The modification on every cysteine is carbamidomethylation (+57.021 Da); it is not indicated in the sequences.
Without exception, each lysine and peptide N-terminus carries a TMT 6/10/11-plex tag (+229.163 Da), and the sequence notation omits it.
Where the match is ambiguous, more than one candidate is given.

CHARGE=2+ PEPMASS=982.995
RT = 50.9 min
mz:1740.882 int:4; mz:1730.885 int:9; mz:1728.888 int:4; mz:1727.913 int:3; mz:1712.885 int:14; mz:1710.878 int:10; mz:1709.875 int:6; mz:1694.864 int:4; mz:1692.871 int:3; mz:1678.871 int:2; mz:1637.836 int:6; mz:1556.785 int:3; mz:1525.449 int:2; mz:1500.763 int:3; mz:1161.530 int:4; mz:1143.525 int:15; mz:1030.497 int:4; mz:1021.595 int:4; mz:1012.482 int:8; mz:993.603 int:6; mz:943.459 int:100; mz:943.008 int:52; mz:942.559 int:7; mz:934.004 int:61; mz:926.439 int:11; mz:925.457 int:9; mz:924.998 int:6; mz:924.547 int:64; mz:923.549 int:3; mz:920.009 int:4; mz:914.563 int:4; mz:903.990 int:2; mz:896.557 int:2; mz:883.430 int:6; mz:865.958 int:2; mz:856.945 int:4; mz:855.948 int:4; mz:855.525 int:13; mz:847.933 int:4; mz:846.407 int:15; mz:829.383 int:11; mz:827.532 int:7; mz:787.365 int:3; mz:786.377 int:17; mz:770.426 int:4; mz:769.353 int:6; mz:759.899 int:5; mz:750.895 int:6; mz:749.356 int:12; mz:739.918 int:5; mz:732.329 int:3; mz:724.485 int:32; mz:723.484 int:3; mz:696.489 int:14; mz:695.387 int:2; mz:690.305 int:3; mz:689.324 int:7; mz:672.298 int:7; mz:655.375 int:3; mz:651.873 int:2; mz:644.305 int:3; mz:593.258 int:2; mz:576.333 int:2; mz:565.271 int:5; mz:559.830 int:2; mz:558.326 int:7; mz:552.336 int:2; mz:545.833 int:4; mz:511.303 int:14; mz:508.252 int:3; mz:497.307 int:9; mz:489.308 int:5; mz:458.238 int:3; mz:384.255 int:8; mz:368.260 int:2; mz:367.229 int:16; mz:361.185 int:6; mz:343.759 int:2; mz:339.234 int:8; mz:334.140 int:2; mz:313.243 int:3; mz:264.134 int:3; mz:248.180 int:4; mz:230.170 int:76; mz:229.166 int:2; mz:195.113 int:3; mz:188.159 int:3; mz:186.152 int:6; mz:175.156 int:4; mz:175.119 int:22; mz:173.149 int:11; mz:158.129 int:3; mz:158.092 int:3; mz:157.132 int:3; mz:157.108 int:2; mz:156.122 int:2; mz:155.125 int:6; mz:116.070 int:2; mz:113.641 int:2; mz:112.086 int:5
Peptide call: HKMS[+79.9663]PPPSGFGER
P(correct): 99%
Competing matches: none
Calculated monoisotopic mass: 1963.9745 Da | Explained intensity: 60% | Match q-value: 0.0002 | Protein: Isoform 2 of Ribonucleoprotein PTB-binding 1 (RAVER1, Q8IY67-2) | Location: 614-626 | Measured neutral mass: 1963.975 Da | Order not fixed by the main ion series: P7-S8, G11-E12
Fragment matches: 175.119 [y(1)], 361.185 [y(3)], 508.252 [y(4)], 565.271 [y(5)], 749.356 [y(7)], 846.407 [y(8)], 943.459 [y(9)], 367.229 [b(1)], 724.485 [b(2)], 855.525 [b(3)], 157.108 [y(1)-H2O], 158.092 [y(1)-NH3], 732.329 [y(7)-NH3], 829.383 [y(8)-NH3], 925.457 [y(9)-H2O], 926.439 [y(9)-NH3], 1012.482 [y(10)-H3PO4], 1143.525 [y(11)-H3PO4], 750.895 [y(12)-H3PO4^2], 924.547 [b(4)-H3PO4], 1021.595 [b(5)-H3PO4], 559.830 [b(6)-H3PO4^2], 651.873 [b(8)-H3PO4^2], 339.234 [a(1)], 696.489 [a(2)], 827.532 [a(3)], 934.004 [prec-H3PO4^2], 195.113 [internal-PP], 334.140 [internal-FGE], 489.308 [internal-KM], 112.086 [immonium R-NH3], 230.170 [cleaved tag]

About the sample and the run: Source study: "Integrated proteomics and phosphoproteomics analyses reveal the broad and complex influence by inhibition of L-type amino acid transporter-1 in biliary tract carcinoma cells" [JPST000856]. Sampled organism(s): Homo sapiens. Conditions of this sample: strain: HuCCT1; material: biliary tract cancer cells; extract: IMAC phosphopeptide enrichment. The digestion used trypsin. For these measurements the instrument was Q Exactive.